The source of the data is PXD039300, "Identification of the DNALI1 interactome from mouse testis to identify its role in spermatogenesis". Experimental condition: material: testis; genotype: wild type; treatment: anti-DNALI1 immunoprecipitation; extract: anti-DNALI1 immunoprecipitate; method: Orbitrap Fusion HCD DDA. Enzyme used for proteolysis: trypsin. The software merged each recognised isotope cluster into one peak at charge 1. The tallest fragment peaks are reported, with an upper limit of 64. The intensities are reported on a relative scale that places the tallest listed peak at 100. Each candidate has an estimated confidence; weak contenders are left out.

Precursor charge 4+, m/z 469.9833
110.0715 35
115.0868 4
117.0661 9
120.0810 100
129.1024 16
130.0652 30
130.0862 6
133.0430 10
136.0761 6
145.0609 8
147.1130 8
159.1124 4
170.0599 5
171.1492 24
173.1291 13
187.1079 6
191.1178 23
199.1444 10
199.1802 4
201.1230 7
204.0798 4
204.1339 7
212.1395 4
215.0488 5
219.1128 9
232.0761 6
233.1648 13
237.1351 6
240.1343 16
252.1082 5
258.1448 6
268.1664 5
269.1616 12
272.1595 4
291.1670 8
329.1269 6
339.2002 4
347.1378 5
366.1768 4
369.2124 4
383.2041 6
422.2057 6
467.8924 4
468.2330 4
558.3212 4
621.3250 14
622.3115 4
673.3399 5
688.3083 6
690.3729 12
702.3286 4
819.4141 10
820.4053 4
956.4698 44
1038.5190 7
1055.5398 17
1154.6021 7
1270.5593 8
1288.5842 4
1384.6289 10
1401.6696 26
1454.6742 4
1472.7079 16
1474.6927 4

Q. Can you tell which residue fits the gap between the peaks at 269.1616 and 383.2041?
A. Here the gap is 114.0425, a match for asparagine (N) with its residue mass of 114.0429.

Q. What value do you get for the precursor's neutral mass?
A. In daltons, 1875.904, from (m/z − 1.00728) × 4.

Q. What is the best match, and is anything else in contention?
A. GSLFAC[+57.0215]SVVHEGLHNHL (prob. 0.99)

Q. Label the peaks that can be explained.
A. 110.0715 immonium H; 117.0661 a2; 120.0810 immonium F; 133.0430 immonium C(cam); 145.0609 b2; 159.1124 int SV-CO; 171.1492 int VV-CO; 173.1291 int SL-CO; 187.1079 int SV; 191.1178 int FA-CO; 199.1444 int VV; 201.1230 int SL; 204.0798 int AC[+57.0215]-CO; 219.1128 int FA; 232.0761 int AC[+57.0215]; 237.1351 int VH; 240.1343 b3-H2O; 252.1082 int HN; 258.1448 b3; 269.1616 y2; 329.1269 int C[+57.0215]SV-H2O; 347.1378 int C[+57.0215]SV; 366.1768 y3-NH3; 383.2041 y3; 467.8924 y12³⁺; 621.3250 y11²⁺; 673.3399 y6-NH3; 690.3729 y6; 819.4141 y7; 956.4698 y8; 1038.5190 y9-NH3; 1055.5398 y9; 1154.6021 y10; 1401.6696 y12; 1472.7079 y13

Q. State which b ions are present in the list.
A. b2 and b3.